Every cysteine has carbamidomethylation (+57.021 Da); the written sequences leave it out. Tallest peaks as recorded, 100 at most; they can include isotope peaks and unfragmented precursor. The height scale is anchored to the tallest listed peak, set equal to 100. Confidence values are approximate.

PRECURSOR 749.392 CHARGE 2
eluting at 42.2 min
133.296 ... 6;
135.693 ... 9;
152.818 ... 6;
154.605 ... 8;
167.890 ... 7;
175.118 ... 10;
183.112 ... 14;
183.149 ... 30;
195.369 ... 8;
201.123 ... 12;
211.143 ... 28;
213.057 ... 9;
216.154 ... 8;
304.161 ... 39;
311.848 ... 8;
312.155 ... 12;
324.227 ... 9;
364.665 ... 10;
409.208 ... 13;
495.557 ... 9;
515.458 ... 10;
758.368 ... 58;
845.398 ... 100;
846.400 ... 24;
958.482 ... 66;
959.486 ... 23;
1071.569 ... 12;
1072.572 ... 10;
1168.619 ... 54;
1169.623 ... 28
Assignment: LSEPLLSPLEDER
Match confidence: 0.99
Lower-ranked matches: n/a
Calculated mass: 1496.7722 Da | Bonds covered: 8 of 12 | From protein: Glycosidase (Fjoh_0171, A5FNK7) | Position in protein: 427-439 | Protein's organism: Flavobacterium johnsoniae | Precursor neutral mass: 1496.769 Da | Stretches of unproven order: L1-S2, P8-D11
What each peak is:
175.118 → y1
183.112 → b2-H2O
183.149 → PL-CO internal
201.123 → b2
211.143 → PL internal
304.161 → y2
312.155 → b3-H2O
324.227 → PLL internal
409.208 → b4-H2O
758.368 → y6
845.398 → y7
846.400 → y7+i
958.482 → y8
959.486 → y8+i
1071.569 → y9
1072.572 → y9+i
1168.619 → y10
1169.623 → y10+i

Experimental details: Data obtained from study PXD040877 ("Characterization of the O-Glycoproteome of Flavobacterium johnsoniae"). Taxon: Flavobacterium johnsoniae UW101. Sample details: strain: UW101; extract: SDS-PAGE gel bands, trypsin digest. Peptides were produced with trypsin as the protease. Data acquired on Orbitrap Fusion Lumos.